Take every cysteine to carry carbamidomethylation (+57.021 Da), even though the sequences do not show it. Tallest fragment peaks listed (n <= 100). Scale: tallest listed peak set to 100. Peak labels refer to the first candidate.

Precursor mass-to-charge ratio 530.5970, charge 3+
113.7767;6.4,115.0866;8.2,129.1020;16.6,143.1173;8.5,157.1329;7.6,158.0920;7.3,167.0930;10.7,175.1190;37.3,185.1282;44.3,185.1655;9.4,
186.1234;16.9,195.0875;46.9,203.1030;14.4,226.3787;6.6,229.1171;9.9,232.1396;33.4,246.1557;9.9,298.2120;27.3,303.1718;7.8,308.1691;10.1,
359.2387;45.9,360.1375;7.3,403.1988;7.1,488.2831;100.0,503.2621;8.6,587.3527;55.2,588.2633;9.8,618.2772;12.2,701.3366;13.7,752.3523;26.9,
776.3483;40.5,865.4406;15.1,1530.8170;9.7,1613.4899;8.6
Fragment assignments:
| m/z | ion |
|---|---|
| 175.1190 | y1 |
| 303.1718 | y2 |
| 503.2621 | y4 |
| 618.2772 | y5 |
| 776.3483 | y7 |
| 588.2633 | b6 |
| 701.3366 | b7 |
| 158.0920 | y1-NH3 |
Top hit: KADGSELISADAEQR
Estimated probability: 0.99
Molecular formula: C64H108N20O27
Calculated mass: 1588.7693 Da
Matched intensity: 20%
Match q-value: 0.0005
Protein: Peroxisomal biogenesis factor 5 like (PEX5L, A0ABI7YIV9)
Location: 187-201
Observed mass: 1588.769 Da
Order not shown by the fragments: K1-E6, S9-A10, A12-E13

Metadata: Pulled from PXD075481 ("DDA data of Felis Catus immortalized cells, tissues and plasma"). The sample comes from Felis catus. Experimental condition: material: brain tissue; health: healthy. Proteins were proteolysed with trypsin. The spectra come from Q Exactive HF, and fragmentation was by HCD.